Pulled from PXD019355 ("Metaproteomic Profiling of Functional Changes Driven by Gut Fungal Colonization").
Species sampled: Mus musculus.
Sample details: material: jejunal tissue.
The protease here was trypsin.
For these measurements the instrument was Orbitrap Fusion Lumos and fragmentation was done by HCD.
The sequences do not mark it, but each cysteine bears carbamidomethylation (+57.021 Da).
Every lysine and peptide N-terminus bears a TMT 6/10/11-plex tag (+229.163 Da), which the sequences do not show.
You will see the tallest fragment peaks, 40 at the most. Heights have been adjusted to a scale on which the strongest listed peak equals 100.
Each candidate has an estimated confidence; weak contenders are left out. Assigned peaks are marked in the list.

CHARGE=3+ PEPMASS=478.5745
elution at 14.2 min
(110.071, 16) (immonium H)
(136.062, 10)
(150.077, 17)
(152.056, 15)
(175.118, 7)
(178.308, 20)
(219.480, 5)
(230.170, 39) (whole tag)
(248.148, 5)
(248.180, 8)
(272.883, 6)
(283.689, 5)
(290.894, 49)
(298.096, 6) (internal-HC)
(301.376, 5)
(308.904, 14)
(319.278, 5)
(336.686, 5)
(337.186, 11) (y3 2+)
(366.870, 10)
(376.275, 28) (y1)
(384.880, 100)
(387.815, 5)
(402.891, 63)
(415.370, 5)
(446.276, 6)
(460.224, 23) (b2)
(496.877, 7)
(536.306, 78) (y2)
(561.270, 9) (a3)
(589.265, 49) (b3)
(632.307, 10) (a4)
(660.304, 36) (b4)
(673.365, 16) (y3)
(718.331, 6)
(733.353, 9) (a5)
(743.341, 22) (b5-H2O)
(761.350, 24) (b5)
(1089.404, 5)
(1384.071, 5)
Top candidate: DDEATHCK [firm, 99%]
Modifications: only the fixed ones
Formula: C53[13C]8H98N14[15N]2O21S
Precursor error: -0.4 ppm
Share of listed intensity explained: 49%
Bond coverage: 6 of 7
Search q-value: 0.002
Source protein: RUN and FYVE domain-containing protein 1 (Rufy1, Q8BIJ7)
Protein's organism: Mus musculus
Observed mass: 1432.702 Da
Order not shown by the fragments: D1-D2